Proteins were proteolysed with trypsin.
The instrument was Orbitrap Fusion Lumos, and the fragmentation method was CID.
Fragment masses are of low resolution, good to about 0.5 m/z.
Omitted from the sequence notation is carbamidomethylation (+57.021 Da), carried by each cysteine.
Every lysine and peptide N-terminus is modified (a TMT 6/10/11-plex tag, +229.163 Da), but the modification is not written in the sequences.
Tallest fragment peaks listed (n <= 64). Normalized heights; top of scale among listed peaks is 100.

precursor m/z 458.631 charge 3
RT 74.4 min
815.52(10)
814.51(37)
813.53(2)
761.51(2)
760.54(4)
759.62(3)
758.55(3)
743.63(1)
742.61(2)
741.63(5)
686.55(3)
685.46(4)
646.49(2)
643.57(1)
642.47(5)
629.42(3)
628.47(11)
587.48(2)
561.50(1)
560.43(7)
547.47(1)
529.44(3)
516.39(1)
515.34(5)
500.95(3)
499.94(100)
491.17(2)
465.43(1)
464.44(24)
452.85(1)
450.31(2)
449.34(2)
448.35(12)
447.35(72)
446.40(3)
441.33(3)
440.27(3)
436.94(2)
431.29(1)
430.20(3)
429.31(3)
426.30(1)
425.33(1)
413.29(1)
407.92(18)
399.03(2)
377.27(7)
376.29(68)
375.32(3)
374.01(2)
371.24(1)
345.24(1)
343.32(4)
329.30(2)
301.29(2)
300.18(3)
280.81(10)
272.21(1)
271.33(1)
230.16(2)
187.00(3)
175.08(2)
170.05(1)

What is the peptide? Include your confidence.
{"TIALGELAK": "firm"}

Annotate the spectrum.
499.94 [b8(2+)], 447.35 [y2], 376.29 [y1], 814.51 [b6], 464.44 [b7(2+)], 407.92 [b6(2+)], 448.35 [y2 13C], 628.47 [b4], 815.52 [b6 13C], 280.81 [y3(2+)], 560.43 [y3], 377.27 [y1 13C], 515.34 [b3], 685.46 [b5], 343.32 [b5(2+)], 629.42 [b4 13C], 429.31 [y2-H2O], 516.39 [b3 13C], 561.50 [y3 13C]

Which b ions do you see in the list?
b3, b4, b5, b6, b7 and b8.